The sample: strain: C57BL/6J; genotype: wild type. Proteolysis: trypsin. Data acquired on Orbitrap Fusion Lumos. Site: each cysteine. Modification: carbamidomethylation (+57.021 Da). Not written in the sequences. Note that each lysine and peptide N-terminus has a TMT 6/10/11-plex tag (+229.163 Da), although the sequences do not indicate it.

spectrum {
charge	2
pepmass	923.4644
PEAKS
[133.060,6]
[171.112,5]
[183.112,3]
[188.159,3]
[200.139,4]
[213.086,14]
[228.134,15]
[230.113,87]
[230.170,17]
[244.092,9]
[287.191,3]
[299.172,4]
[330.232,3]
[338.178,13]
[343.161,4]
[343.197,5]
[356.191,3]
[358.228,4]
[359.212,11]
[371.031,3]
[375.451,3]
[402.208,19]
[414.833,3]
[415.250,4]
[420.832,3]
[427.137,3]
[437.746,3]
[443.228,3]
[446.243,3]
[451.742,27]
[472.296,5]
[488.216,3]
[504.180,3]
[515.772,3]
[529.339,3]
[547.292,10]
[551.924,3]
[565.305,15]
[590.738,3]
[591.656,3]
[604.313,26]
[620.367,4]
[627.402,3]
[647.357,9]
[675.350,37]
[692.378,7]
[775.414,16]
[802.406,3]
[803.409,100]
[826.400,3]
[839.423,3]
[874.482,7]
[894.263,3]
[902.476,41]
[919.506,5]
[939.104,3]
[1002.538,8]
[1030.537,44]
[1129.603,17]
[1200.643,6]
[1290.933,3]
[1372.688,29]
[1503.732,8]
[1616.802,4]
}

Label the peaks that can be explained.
{"133.060": "y1 +N", "230.113": "y2 +P", "343.197": "y3 +L", "359.212": "b1 +E", "446.243": "b2 +S", "547.292": "b3 +T", "604.313": "b4 +G", "675.350": "b5 +A", "803.409": "b6 +Q", "902.476": "b7 +V", "1030.537": "b8 +Q", "1129.603": "b9 +V", "1200.643": "b10 +A", "1372.688": "b12 +GD", "1503.732": "b13 +M", "1616.802": "b14 +L", "213.086": "y2-NH3", "647.357": "a5", "775.414": "a6", "874.482": "a7", "1002.538": "a8", "171.112": "int(VA)", "200.139": "int(QV-CO)", "228.134": "int(QV)", "244.092": "int(AGD)", "299.172": "int(AQV)", "343.161": "int(VAGD)", "356.191": "int(QVQ)", "230.170": "cleaved tag"}

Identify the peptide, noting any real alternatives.
ESTGAQVQVAGDMLPN
Posterior probability: 99%

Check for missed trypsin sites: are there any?
No missed cleavages.

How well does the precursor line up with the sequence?
Theory gives m/z 923.4643; the error is then +0.1 ppm.